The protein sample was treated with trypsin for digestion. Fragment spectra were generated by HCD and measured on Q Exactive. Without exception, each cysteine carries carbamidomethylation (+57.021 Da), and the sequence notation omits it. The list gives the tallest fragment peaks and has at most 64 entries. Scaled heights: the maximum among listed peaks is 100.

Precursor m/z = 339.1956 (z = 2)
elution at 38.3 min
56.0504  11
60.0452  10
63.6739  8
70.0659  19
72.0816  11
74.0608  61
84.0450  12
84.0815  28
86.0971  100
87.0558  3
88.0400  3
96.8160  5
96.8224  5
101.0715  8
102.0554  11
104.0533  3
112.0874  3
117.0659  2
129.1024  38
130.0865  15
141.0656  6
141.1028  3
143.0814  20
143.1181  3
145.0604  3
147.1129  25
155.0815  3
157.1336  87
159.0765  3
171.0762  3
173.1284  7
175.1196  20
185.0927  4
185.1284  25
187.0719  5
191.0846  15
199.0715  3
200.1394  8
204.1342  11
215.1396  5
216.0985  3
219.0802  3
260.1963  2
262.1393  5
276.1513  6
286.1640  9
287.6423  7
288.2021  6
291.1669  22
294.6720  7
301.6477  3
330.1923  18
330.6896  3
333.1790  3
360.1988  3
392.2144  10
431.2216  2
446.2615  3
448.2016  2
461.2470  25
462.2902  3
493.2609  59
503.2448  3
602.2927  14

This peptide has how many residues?
7 amino acid residues.

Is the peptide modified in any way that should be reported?
None to report.

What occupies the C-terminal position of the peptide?
Lysine, written K.

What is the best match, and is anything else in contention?
  ALTTSGK, near certain, 99%

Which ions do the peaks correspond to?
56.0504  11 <?>
60.0452  10 <immonium S>
63.6739  8 <?>
70.0659  19 <?>
72.0816  11 <?>
74.0608  61 <immonium T>
84.0450  12 <?>
84.0815  28 <immonium K-NH3>
86.0971  100 <immonium L/I>
87.0558  3 <?>
88.0400  3 <?>
96.8160  5 <?>
96.8224  5 <?>
101.0715  8 <?>
102.0554  11 <?>
104.0533  3 <?>
112.0874  3 <?>
117.0659  2 <int(SG-CO)>
129.1024  38 <y1-H2O>
130.0865  15 <y1-NH3>
141.0656  6 <?>
141.1028  3 <?>
143.0814  20 <?>
143.1181  3 <?>
145.0604  3 <int(SG)>
147.1129  25 <y1>
155.0815  3 <?>
157.1336  87 <a2>
159.0765  3 <?>
171.0762  3 <?>
173.1284  7 <?>
175.1196  20 <?>
185.0927  4 <?>
185.1284  25 <b2>
187.0719  5 <?>
191.0846  15 <?>
199.0715  3 <?>
200.1394  8 <?>
204.1342  11 <y2>
215.1396  5 <int(LT)>
216.0985  3 <?>
219.0802  3 <?>
260.1963  2 <?>
262.1393  5 <?>
276.1513  6 <?>
286.1640  9 <?>
287.6423  7 <?>
288.2021  6 <?>
291.1669  22 <y3>
294.6720  7 <y6-H2O++>
301.6477  3 <?>
330.1923  18 <precursor-H2O++>
330.6896  3 <?>
333.1790  3 <?>
360.1988  3 <?>
392.2144  10 <y4>
431.2216  2 <?>
446.2615  3 <?>
448.2016  2 <?>
461.2470  25 <?>
462.2902  3 <?>
493.2609  59 <y5>
503.2448  3 <?>
602.2927  14 <?>

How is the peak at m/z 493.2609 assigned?
At m/z 493.2609 the ion is y5, which denotes the last 5 residues (TTSGK), charge 1+.

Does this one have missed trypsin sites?
Zero.

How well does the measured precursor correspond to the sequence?
A theoretical m/z of 339.1951 puts the error at +1.6 ppm.

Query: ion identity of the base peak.
The peak at m/z 86.0971 belongs to immonium L/I, i.e. the immonium ion of leucine or isoleucine.